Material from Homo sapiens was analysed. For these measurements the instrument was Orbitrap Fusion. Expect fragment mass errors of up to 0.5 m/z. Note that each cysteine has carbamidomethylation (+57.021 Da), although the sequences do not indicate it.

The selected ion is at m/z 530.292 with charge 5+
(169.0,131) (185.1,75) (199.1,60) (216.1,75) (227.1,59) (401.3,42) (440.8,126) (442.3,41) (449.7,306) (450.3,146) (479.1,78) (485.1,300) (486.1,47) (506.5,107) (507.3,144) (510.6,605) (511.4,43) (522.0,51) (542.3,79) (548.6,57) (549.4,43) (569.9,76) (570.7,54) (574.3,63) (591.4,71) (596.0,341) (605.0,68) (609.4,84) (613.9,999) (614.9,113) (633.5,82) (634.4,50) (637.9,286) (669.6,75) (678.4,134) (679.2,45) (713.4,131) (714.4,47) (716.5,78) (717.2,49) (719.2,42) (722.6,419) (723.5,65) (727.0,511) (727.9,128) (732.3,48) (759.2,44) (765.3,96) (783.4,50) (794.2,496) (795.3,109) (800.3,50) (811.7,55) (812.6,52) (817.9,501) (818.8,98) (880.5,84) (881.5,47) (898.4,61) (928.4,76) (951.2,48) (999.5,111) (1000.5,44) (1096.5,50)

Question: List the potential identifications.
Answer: VPASQPR[+10.0083]PESK[+8.0142]PESQIPPQR[+10.0083]PQR[+10.0083]
Certainty: confident

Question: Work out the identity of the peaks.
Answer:
a2	169.0
y1	185.1
y6 2+	401.3
y7 2+	449.7
y12 3+	485.1
y8 2+	506.5
y10 2+	613.9
b12-H2O 2+	637.9
y11 2+	678.4
y18 3+	722.6
y12 2+	727.0
y19 3+	765.3
y20 3+	794.2
y21 3+	817.9
y7-H2O	880.5
y7	898.4

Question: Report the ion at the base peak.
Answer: m/z 613.9 is due to y10 2+, that is, the last 10 residues (SQIPPQRPQR), charge 2+.

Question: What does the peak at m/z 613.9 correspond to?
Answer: The annotation at m/z 613.9 is y10 2+, which stands for the last 10 residues (SQIPPQRPQR), charge 2+.